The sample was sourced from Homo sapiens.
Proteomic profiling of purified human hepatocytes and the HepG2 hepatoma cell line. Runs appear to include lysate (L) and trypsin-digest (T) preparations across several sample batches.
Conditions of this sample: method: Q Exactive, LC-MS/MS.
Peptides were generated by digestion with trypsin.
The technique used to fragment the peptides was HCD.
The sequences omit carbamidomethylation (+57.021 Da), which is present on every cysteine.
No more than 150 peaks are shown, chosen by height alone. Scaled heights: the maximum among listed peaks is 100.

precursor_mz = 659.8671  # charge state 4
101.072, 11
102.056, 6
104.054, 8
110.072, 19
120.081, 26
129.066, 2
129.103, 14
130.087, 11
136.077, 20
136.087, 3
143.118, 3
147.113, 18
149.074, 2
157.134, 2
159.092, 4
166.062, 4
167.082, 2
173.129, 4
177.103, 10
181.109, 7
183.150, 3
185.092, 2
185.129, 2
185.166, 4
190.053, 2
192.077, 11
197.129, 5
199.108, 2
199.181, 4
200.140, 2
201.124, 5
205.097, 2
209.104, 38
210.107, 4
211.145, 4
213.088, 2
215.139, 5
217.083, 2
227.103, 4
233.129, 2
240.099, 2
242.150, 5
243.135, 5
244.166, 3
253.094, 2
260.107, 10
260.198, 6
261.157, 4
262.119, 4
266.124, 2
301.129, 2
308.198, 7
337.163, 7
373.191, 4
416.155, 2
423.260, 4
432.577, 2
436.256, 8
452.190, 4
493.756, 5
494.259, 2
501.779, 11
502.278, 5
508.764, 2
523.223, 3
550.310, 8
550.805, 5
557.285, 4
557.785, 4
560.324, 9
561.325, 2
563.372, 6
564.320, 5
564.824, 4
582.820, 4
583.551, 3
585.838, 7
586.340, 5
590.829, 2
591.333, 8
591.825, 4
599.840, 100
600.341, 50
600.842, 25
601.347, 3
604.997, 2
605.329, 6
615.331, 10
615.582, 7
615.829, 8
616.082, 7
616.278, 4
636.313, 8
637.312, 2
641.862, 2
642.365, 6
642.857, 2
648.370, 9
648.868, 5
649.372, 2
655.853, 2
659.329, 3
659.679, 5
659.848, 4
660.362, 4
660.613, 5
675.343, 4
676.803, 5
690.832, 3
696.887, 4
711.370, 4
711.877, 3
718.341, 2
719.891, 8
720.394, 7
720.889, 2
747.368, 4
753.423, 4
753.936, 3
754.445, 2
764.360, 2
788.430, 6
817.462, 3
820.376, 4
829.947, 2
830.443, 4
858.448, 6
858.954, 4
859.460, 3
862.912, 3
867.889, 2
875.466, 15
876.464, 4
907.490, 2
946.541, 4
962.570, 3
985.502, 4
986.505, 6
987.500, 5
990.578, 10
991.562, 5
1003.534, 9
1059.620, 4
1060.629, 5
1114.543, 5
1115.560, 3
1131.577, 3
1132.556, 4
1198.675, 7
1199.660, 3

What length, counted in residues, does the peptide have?
Residue count: 23.

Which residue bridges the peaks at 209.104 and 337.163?
Peak-to-peak difference 128.059; matches glutamine (Q), residue mass 128.059.

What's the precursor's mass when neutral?
First m/z − 1.00728, then × 4: 2635.439 Da.

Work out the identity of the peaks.
101.072 imm Q, 110.072 imm H, 129.103 y1-H2O+, 130.087 y1-NH3+, 136.077 imm Y, 147.113 y1+, 157.134 internal AL-CO, 173.129 internal SL-CO, 181.109 a2+, 183.150 internal LP-CO, 185.129 internal AL, 197.129 internal PV, 201.124 internal SL, 209.104 b2+, 210.107 b2+ M+1, 211.145 internal LP, 242.150 internal LQ, 253.094 internal DH, 260.198 y2+, 262.119 b5++, 266.124 internal HQ, 301.129 internal HY, 308.198 internal PPL, 337.163 b3+, 416.155 internal DHY, 423.260 y3+, 432.577 b12+++, 436.256 internal PPLQ, 452.190 b4+, 493.756 y8-NH3++, 494.259 y8-NH3++ M+1, 501.779 b9++, 502.278 b9++ M+1, 523.223 b5+, 550.310 b10++, 557.285 y9-H2O++, 557.785 y9-NH3++, 560.324 y4+, 561.325 y4+ M+1, 563.372 internal PRLPV, 564.320 internal PPLQQ, 590.829 b11-H2O++, 591.333 b11-NH3++, 599.840 b11++, 600.341 b11++ M+1, 600.842 b11++ M+2, 601.347 b11++ M+3, 636.313 b6+, 637.312 b6+ M+1, 648.370 b12++, 648.868 b12++ M+1, 649.372 b12++ M+2, 675.343 y5+, 696.887 b13++, 711.370 y12-NH3++, 711.877 y12-NH3++ M+1, 719.891 y12++, 720.394 y12++ M+1, 753.423 b14++, 788.430 y6+, 817.462 b15++, 858.448 y7-NH3+, 875.466 y7+, 876.464 y7+ M+1, 985.502 y8-H2O+, 986.505 y8-NH3+, 987.500 y8-NH3+ M+1, 1003.534 y8+, 1114.543 y9-NH3+, 1131.577 y9+, 1198.675 b11+

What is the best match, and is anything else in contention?
AHQDALPRLPVPPLQQSLDHYLK
How sure: very strong

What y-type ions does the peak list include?
y1, y2, y3, y4, y5, y6, y7, y8, y9 and y12.

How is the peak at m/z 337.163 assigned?
The ion b3+ gives the peak at m/z 337.163; it corresponds to the first 3 residues (AHQ), charge 1+.

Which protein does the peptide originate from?
Carnitine O-acetyltransferase (CRAT, P43155), residues 30 to 52.

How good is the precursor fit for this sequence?
Taking 659.8631 as the calculated m/z, the error equals +6.0 ppm.